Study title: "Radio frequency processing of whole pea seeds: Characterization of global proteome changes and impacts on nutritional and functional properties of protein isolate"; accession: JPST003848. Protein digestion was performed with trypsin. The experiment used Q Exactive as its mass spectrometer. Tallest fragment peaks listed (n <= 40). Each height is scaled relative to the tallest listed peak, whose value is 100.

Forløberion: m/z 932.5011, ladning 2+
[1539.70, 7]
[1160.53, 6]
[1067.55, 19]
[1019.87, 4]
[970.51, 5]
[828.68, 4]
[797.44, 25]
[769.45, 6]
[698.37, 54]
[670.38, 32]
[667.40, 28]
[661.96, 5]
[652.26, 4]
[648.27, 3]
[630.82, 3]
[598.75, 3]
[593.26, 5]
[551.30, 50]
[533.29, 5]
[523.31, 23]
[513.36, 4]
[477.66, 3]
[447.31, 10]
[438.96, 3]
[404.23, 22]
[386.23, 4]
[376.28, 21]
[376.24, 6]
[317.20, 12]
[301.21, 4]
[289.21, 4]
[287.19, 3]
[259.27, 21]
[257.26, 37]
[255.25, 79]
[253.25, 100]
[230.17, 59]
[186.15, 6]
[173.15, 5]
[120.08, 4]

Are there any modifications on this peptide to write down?
Yes, it bears a TMT 6/10/11-plex tag on the N-terminus and a TMT 6/10/11-plex tag on K13.

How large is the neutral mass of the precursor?
It comes to 1862.988 Da, via (m/z − 1.00728) × 2.

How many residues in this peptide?
13 residues long.

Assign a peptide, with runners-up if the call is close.
(+229.16)-SSFFVPSTDGYAK(+229.16)
Conf.: 99%

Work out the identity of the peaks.
y1 (376.28); y2 (447.31); y4 (667.40); y7 (970.51); y8 (1067.55); b1 (317.20); b2 (404.23); b3 (551.30); b4 (698.37); b5 (797.44); b2-H2O (386.23); b3-H2O (533.29); a1 (289.21); a2 (376.24); a3 (523.31); a4 (670.38); a5 (769.45); imm. F (120.08); tag ion (230.17)

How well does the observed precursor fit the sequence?
A theoretical m/z of 932.4983 puts the error at +3.0 ppm.

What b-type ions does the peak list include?
b1, b2, b3, b4 and b5.

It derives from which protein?
Very-long-chain 3-oxoacyl-CoA reductase 1 (KIW84_052811, A0A9D4WR45, Pisum sativum), residues 251 to 263.

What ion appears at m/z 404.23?
m/z 404.23 = b2; the first 2 residues (SS), charge 1+.